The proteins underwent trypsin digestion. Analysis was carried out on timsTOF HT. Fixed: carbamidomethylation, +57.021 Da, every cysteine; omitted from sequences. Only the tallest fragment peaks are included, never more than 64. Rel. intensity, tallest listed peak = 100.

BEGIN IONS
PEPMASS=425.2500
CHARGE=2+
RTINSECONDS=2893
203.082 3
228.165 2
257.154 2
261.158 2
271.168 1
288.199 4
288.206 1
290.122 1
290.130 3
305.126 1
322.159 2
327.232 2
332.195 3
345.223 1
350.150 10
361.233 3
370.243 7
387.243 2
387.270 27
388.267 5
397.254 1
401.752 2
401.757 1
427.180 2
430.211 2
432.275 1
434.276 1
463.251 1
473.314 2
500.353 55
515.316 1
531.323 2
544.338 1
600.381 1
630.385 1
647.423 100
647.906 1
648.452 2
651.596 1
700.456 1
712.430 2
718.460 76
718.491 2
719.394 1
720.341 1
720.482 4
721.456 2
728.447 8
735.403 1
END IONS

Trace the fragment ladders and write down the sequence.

The precursor, m/z 425.2500 with charge state 2+, has neutral mass 848.485 Da.

The y ladder begins at 19.018 (water plus a proton) and is read from the C-terminus:
y2 288.206: +269.188 = maybe L/I + R; order not shown
y3 387.270: +99.064 = V
y4 500.353: +113.083 = L/I
y5 647.423: +147.070 = F
y6 718.460: +71.037 = A
Mass difference, last y ion to MH+: 131.03 = M

b series, reading in from the N-terminus, initial value a proton (1.007):
b2 203.082: +202.075 = maybe A + M, or D + S; order not shown
b3 350.150: +147.068 = F

Sequence with mass gaps: MAFLV[269.188 Da]. I and L are not distinguished.

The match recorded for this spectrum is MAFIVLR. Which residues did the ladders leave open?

LR weighs 269.185, for the gap of 269.188.
Whole peptide: calculated 848.494 Da, measured 848.485.

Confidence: near certain
Matched peaks: y2 at 288.21, y3 at 387.27, y4 at 500.35, y5 at 647.42, y6 at 718.46, b2 at 203.08, b3 at 350.15, y3-NH3 at 370.24, a3 at 322.16, internal-FI at 261.16, internal-AFI at 332.20, internal-FIVL at 473.31